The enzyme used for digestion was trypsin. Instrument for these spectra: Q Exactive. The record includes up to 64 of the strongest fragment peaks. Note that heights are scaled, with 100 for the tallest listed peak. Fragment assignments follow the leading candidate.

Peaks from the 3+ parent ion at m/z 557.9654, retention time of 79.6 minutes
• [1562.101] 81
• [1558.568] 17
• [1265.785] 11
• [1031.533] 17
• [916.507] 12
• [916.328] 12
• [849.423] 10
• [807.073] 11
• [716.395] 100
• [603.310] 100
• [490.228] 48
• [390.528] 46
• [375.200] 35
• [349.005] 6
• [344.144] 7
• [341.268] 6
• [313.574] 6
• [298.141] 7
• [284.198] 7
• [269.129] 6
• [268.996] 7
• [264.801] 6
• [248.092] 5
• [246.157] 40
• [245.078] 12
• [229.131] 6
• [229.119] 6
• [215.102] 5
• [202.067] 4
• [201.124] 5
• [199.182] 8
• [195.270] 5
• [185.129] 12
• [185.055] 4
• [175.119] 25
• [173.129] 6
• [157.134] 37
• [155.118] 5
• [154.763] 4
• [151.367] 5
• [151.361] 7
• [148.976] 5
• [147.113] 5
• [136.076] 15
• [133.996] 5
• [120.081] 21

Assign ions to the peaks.
175.12 y1, 246.16 y2, 375.20 y3, 490.23 y4, 603.31 y5, 716.40 y6, 916.51 y8, 1031.53 y9, 185.13 b2, 284.20 b3, 229.13 y2-NH3, 157.13 a2, 173.13 internal-SI-CO, 201.12 internal-SI, 215.10 internal-VD, 229.12 internal-ID, 245.08 internal-DE, 344.14 internal-VDE

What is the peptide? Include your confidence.
AIVDEIDSILIDEAR
Est. probability: 0.99

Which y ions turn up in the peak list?
y1, y2, y3, y4, y5, y6, y8 and y9.

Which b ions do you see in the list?
b2 and b3.

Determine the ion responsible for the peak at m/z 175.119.
For m/z 175.119, the assignment is y1: the last residue (R), charge 1+.

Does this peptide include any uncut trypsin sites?
No site was missed.